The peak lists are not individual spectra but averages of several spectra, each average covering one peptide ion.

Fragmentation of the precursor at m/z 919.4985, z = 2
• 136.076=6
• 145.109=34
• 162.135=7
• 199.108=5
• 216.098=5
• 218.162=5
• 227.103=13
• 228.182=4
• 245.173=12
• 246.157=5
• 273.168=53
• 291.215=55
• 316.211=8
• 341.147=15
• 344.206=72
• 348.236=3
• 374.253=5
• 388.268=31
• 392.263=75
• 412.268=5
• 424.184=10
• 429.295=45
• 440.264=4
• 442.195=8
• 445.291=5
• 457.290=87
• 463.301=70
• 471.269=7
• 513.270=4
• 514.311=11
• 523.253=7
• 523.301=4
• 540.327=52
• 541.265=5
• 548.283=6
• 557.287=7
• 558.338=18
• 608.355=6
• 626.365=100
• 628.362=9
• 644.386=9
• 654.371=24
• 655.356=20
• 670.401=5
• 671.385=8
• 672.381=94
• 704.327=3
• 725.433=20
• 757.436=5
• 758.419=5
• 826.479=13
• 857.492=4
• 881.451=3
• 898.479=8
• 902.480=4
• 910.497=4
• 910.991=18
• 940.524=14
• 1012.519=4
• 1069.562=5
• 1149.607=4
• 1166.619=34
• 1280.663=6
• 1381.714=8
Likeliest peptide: (+144.10)-QAITNPENTVYATK(+144.10)
Conf.: 0.99
Modifications: an iTRAQ 4-plex tag on the N-terminus and an iTRAQ 4-plex tag on K14 | Chemical formula: C75[13C]6H132N20[15N]2O26 | Calculated mass: 1836.9825 Da | Matched intensity: 87%
Annotation: 626.365: y4, 672.381: b5, 457.290: b3, 392.263: y2, 344.206: b2, 463.301: y3, 291.215: y1, 273.168: b1, 540.327: b4-H2O, 429.295: a3, 1166.619: y9, 145.109: intact tag, 654.371: b5-H2O, 655.356: b5-NH3, 725.433: y5, 558.338: b4, 910.991: parent-NH3 2+, 341.147: int NPE, 940.524: y7, 227.103: int PE, 826.479: y6, 245.173: a1, 644.386: a5, 442.195: int TNPE, 1381.714: y11, 898.479: b7, 316.211: a2, 136.076: imm Y, 1280.663: y10, 608.355: y4-H2O, 445.291: y3-H2O, 1069.562: y8, 199.108: int PE-CO, 216.098: int TN, 374.253: y2-H2O, 541.265: int PENTV, 910.497: parent-H2O 2+, 1012.519: b8, 440.264: b3-NH3, 881.451: b7-NH3, 704.327: int PENTVY

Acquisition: The sample was sourced from Plasmodium falciparum. Dissociation method: HCD.